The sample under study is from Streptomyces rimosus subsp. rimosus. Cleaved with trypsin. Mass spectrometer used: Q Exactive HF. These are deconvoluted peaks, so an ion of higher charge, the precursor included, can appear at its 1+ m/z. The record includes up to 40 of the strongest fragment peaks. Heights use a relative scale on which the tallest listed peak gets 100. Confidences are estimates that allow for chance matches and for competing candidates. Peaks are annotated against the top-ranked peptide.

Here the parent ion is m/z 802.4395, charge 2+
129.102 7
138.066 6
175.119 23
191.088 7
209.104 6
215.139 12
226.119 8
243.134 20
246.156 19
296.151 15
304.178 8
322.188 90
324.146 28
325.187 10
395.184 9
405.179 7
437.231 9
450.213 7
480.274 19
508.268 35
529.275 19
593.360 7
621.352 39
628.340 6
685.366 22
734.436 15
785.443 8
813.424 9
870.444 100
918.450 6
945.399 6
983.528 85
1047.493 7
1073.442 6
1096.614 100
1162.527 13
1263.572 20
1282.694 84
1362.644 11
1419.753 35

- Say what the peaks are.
  * 175.119 = y(1) +R
* 246.156 = y(2) +A
* 529.275 = y(5) +GPE
* 628.340 = y(6) +V
* 685.366 = y(7) +G
* 813.424 = y(8) +Q
* 870.444 = y(9) +G
* 983.528 = y(10) +I
* 1096.614 = y(11) +L
* 1282.694 = y(12) +W
* 1419.753 = y(13) +H
* 322.188 = b(3) +LAH
* 508.268 = b(4) +W
* 621.352 = b(5) +L
* 734.436 = b(6) +I
* 304.178 = b(3)-H2O
* 480.274 = a(4)
* 593.360 = a(5)
* 209.104 = internal AH
* 296.151 = internal HW-CO
* 324.146 = internal HW
* 395.184 = internal AHW
* 437.231 = internal HWL

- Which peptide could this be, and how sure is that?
  LAHWLIGQGVGPEAR [very high]